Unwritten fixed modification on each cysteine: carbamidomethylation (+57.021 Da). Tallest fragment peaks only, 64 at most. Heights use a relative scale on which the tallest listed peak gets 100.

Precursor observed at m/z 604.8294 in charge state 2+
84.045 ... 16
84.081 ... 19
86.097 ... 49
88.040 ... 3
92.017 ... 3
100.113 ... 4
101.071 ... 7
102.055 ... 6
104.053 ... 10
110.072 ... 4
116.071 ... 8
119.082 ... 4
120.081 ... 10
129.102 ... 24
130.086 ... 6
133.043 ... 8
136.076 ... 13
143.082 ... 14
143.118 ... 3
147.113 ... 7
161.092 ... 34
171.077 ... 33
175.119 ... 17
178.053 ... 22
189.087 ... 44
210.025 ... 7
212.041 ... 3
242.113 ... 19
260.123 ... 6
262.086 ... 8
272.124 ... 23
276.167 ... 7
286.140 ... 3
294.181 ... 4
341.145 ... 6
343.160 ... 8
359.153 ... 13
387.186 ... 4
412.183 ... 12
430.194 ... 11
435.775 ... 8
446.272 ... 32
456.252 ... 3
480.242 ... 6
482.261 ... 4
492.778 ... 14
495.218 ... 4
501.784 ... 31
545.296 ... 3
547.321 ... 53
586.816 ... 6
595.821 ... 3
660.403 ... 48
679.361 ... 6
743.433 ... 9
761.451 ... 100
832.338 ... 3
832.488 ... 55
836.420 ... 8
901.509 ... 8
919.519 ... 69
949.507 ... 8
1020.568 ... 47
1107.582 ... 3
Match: TSTSATLTGLTR
Probability: 99%
Other contenders: none found
Molecular formula: C49H89N15O20
Monoisotopic mass: 1207.6408 Da
Share of listed intensity explained: 68%
Backbone bonds with an ion: 9 of 11
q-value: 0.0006
Termini: one end was not made by the enzyme
Interpreted peaks: 761.451 is y7 | 919.519 is y9 | 832.488 is y8 | 547.321 is y5 | 86.097 is immonium L/I | 660.403 is y6 | 1020.568 is y10 | 189.087 is b2 | 161.092 is a2 | 171.077 is b2-H2O | 446.272 is y4 | 501.784 is y10-H2O++ | 272.124 is b3-H2O | 242.113 is TSA-H2O internal | 175.119 is y1 | 359.153 is b4-H2O | 430.194 is b5-H2O | 901.509 is y9-H2O | 276.167 is y2 | 260.123 is TSA internal | 595.821 is p-H2O++ | 545.296 is y11-H2O++

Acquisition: Sampled organism(s): Homo sapiens. Proteins reduced with DTT, alkylated with iodoacetamide, trypsin digested in solution or in gel; C18 desalting; reverse-phase nanoLC on a Reprosil capillary; Q Exactive Plus or HF, positive mode, top 10 or top 18 HCD; MaxQuant or Andromeda search with lysine oxidation as a variable modification. enzyme=trypsin. The spectra were recorded with HCD fragmentation.